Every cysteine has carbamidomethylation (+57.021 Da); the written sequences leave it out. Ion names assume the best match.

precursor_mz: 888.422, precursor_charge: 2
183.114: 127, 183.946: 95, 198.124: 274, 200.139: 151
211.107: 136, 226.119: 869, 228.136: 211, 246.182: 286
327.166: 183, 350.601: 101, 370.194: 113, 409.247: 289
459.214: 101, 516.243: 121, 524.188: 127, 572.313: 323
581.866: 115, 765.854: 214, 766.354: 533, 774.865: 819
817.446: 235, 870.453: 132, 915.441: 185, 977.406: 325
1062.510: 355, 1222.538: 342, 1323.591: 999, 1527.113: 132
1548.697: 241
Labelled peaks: {"y2 +VK": 246.182, "y3 +Y": 409.247, "y4 +Y": 572.313, "y7 +DEV": 915.441, "y8 +F": 1062.510, "y9 +C": 1222.538, "y10 +T": 1323.591, "y12 +PQ": 1548.697, "y12(2+)": 774.865, "b2 +LN": 228.136, "y12-18(2+)": 765.854, "y12-17(2+)": 766.354, "b2-17": 211.107, "a2": 200.139, "internal PQ-28": 198.124, "internal PQ": 226.119, "internal PQT": 327.166}
Candidate: LNPQTCFDEVYYVK
ID confidence: 99%
Formula: C81H118N18O25S
Share of listed intensity explained: 79%
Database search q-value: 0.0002
Observed mass: 1774.829 Da

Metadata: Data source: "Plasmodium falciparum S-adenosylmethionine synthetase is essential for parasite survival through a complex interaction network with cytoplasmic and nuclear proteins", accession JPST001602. Sample conditions: organism: Plasmodium falciparum; strain: NF54; extract: streptavidin pull-down of biotinylated proteins; method: nanoLC-MS/MS Orbitrap Exploris 480 DDA positive mode. The protein sample was treated with trypsin for digestion. Acquired with HCD fragmentation.